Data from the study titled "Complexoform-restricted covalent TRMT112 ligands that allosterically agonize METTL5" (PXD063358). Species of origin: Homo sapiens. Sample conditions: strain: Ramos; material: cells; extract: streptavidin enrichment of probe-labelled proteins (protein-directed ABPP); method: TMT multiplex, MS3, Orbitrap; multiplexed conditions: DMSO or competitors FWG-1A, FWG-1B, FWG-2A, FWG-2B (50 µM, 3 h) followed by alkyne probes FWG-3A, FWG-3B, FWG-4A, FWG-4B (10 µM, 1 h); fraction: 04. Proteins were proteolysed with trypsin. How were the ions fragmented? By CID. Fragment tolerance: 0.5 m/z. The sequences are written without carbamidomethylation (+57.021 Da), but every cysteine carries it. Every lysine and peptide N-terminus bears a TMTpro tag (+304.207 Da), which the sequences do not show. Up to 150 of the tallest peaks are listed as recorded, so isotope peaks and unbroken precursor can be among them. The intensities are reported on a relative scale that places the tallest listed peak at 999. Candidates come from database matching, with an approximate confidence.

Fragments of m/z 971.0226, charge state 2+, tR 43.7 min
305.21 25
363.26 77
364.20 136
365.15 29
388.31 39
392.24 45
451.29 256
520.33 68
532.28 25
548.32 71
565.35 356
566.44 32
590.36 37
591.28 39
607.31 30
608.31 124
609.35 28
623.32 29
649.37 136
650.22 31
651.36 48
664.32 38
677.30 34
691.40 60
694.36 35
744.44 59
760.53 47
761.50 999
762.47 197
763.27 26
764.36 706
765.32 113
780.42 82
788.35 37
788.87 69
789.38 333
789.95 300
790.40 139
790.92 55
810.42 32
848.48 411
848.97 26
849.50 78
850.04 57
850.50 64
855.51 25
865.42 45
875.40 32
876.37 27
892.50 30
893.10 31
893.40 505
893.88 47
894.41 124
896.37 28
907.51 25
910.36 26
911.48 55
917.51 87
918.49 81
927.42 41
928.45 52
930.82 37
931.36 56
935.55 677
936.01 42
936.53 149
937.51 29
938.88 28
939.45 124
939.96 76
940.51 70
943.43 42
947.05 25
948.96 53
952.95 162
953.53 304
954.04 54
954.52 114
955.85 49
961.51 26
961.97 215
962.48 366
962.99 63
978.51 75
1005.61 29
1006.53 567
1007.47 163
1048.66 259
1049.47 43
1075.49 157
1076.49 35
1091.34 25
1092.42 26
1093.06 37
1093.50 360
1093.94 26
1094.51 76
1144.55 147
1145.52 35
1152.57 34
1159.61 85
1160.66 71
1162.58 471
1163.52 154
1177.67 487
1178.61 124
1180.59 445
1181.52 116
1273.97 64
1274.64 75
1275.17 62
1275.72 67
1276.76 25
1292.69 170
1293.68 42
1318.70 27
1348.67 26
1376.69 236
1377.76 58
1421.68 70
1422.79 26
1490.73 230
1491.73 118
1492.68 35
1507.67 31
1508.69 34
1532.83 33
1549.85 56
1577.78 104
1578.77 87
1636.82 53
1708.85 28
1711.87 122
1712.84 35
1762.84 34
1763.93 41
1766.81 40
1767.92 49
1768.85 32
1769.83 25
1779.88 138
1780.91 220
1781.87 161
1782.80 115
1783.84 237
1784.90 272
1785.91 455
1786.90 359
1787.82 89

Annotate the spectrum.
364.20,a1
392.24,b1
451.29,y1
520.33,b2
548.32,y2-NH3
565.35,y2
566.44,y2 iso1
649.37,b3
650.22,b3 iso1
744.44,y4-NH3
761.50,y4
762.47,y4 iso1
764.36,b4
765.32,b4 iso1
848.48,y5
865.42,a5
875.40,b5-H2O
893.40,b5
917.51,y6-H2O
935.55,y6
962.48,precursor-H2O 2+
978.51,a6
1006.53,b6
1007.47,b6 iso1
1048.66,y7
1049.47,y7 iso1
1075.49,b7-H2O
1093.50,b7
1152.57,a8
1159.61,y8-H2O
1162.58,b8-H2O
1177.67,y8
1178.61,y8 iso1
1180.59,b8
1181.52,b8 iso1
1274.64,y9-H2O
1292.69,y9
1293.68,y9 iso1
1348.67,a10
1376.69,b10
1377.76,b10 iso1
1421.68,y10
1422.79,y10 iso1
1490.73,b11
1491.73,b11 iso1
1532.83,y11-NH3
1549.85,y11

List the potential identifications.
SQEDEISSPVNK (confidence 99%)

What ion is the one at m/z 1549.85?
The annotation at m/z 1549.85 is y11, which stands for the last 11 residues (QEDEISSPVNK), charge 1+.

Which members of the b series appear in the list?
b1, b2, b3, b4, b5, b6, b7, b8, b10 and b11.